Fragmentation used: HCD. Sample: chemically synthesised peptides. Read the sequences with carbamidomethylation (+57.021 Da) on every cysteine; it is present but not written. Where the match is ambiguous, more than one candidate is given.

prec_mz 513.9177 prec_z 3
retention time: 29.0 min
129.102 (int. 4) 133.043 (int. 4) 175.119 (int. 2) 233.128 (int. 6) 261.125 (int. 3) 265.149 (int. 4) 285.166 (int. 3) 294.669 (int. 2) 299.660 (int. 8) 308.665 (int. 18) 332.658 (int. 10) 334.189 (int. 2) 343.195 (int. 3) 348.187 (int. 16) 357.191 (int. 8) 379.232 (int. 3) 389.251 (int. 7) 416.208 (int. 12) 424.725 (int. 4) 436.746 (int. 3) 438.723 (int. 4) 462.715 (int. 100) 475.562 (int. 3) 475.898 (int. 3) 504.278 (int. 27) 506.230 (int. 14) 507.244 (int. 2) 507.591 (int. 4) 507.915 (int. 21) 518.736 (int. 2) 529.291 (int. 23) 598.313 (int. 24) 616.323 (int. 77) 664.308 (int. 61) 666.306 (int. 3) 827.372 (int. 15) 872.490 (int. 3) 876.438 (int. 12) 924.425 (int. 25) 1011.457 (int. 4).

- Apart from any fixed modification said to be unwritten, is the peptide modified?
  The answer is no.

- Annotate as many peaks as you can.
  175.119: y1 +R; 389.251: y3 +TL; 504.278: y4 +D; 664.308: y5 +C; 332.658: y5^2; 827.372: y6 +Y; 924.425: y7 +P; 462.715: y7^2; 1011.457: y8 +S; 506.230: y8^2; 285.166: b2 +RQ; 416.208: b3 +M; 529.291: b4 +L; 265.149: b4^2; 616.323: b5 +S; 308.665: b5^2; 357.191: b6^2 +P; 876.438: b7 +Y; 438.723: b7^2; 518.736: b8^2 +C; 598.313: b5-18; 299.660: b5-18^2; 348.187: b6-18^2; 507.915: precursor-18^3; 233.128: int. PY-28; 261.125: int. PY; 133.043: immonium C(cam)

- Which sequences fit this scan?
  RQMLSPYCDTLR
Confidence in the match: 0.99
Competing matches: none